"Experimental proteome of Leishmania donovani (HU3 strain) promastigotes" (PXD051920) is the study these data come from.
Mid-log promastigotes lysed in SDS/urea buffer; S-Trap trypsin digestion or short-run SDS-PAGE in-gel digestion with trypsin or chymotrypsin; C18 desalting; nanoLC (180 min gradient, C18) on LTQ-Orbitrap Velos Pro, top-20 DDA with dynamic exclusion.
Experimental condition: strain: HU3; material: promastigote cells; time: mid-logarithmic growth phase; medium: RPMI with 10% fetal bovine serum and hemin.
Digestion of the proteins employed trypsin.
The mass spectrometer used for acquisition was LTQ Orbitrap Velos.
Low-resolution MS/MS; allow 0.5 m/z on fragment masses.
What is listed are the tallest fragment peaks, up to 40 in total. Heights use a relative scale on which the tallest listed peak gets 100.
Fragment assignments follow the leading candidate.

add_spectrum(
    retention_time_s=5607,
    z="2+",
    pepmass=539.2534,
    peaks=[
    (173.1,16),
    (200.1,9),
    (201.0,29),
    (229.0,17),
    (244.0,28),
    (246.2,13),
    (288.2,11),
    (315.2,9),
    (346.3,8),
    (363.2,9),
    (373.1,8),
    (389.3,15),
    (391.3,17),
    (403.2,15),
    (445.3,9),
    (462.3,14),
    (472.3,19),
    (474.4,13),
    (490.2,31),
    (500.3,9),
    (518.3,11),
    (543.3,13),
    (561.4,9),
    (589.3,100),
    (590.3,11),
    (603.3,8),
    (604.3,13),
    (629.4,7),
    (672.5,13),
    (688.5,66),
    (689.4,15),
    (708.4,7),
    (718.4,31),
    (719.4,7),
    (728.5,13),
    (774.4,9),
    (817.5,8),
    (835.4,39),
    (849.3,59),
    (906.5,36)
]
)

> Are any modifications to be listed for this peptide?
No modifications to list.

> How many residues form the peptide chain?
It has 9 residues.

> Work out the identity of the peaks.
403.2 y3, 474.4 y4, 603.3 y5, 718.4 y6, 849.3 y7, 229.0 b2, 604.3 b5, 774.4 b7, 201.0 a2, 719.4 y6 13C

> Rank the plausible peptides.
DLMDEAVER - 0.99